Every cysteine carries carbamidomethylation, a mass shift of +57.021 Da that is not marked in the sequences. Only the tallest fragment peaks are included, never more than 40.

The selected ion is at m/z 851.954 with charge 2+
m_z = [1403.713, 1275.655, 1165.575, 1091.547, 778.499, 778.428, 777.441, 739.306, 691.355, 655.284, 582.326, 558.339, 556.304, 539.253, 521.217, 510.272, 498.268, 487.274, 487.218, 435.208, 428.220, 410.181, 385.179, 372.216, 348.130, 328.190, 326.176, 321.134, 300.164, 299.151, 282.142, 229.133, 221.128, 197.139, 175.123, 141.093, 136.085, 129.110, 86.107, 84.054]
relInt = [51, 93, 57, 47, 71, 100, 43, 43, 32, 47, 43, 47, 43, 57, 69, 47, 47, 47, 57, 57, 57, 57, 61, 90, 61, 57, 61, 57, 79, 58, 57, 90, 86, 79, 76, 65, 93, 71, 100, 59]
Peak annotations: 175.123 y1 +R; 777.441 y7; 1091.547 y10 +NEA; 1275.655 y12 +AI; 1403.713 y13 +Q; 300.164 b3 +N[Deamidated]AI; 428.220 b4 +Q; 372.216 y3-NH3; 282.142 b3-H2O; 129.110 imm. R
Top hit: N[Deamidated]AIQAINEAISSTLTR [0.35]; or NAIQAINEAISSTLTR selected as M+1 [0.35]
Precursor neutral mass: 1701.893 Da

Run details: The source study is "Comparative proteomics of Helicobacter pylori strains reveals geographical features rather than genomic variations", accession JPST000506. The sample: organism: Helicobacter pylori. Peptides were generated by digestion with trypsin.